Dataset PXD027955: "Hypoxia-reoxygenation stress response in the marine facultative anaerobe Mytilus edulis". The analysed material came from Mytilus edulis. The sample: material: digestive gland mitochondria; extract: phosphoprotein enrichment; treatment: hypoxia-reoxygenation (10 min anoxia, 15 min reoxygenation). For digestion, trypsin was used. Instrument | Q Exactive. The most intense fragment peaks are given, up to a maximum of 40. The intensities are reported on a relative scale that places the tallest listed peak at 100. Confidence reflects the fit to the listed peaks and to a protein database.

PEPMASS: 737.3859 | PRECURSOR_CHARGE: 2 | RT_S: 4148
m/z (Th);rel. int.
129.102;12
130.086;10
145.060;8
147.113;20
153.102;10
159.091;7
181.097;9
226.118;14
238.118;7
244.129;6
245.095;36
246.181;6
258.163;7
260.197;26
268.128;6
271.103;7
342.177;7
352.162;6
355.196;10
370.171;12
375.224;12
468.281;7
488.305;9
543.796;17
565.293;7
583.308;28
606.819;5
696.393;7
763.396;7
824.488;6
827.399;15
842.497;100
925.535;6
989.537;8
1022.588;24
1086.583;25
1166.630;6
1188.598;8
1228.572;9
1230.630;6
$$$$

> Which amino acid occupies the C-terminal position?
Lysine, written K.

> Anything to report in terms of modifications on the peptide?
Yes. Present: oxidation on M7.

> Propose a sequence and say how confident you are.
GSVGSPM[Oxidation]PGTVIDIK
Confidence: 0.99

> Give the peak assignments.
147.11: y1; 260.20: y2; 375.22: y3; 488.31: y4; 842.50: y8; 989.54: y9; 1086.58: y10; 543.80: y10(2+); 1230.63: y12; 145.06: b2; 244.13: b3; 129.10: y1-H2O; 130.09: y1-NH3; 824.49: y8-H2O; 925.54: y9-CH4SO; 1022.59: y10-CH4SO; 606.82: y12-H2O(2+); 226.12: b3-H2O; 370.17: b5-H2O; 245.10: internal PM[Oxidation]; 355.20: internal PGTV; 468.28: internal PGTVI; 583.31: internal PGTVID

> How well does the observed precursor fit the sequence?
theoretical_mz=737.3845; error=+1.9 ppm.

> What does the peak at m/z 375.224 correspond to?
The peak at m/z 375.224 is assigned to y3, which represents the last 3 residues (DIK), charge 1+.

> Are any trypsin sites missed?
It has none.

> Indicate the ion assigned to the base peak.
Identity of m/z 842.497: y8 - the last 8 residues (PGTVIDIK), charge 1+.